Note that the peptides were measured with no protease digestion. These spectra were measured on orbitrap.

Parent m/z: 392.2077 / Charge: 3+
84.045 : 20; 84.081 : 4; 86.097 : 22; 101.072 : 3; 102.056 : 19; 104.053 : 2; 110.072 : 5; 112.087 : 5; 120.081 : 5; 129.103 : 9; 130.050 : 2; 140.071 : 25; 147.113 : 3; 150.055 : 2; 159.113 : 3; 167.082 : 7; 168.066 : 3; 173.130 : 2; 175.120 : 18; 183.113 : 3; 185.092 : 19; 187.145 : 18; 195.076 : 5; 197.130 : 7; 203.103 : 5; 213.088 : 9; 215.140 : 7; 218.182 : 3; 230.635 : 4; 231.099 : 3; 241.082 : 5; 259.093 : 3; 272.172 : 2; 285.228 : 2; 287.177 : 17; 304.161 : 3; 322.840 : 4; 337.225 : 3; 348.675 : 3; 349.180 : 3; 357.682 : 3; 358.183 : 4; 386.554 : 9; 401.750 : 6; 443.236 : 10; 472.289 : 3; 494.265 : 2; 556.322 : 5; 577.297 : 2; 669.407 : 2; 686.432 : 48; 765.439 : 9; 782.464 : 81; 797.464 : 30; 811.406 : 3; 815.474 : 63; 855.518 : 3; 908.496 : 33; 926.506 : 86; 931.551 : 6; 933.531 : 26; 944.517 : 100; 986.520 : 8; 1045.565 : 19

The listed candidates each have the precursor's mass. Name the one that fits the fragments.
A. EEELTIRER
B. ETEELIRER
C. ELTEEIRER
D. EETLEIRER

Best fit: B
Match counts for b and y ions: 6 for A, 9 for B, 5 for C and 7 for D.

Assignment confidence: confident
Peaks accounted for: 84.045 imm E-H2O | 86.097 imm L/I | 102.056 a1 | 112.087 imm R-NH3 | 175.120 y1 | 203.103 a2 | 213.088 b2-H2O | 230.635 y3++ | 231.099 b2 | 241.082 internal EE-H2O | 259.093 internal EE | 287.177 y4++ | 304.161 y2 | 443.236 y3-NH3 | 556.322 y4-NH3 | 669.407 y5-NH3 | 686.432 y5 | 797.464 y6-H2O | 815.474 y6 | 926.506 y7-H2O | 944.517 y7 | 1045.565 y8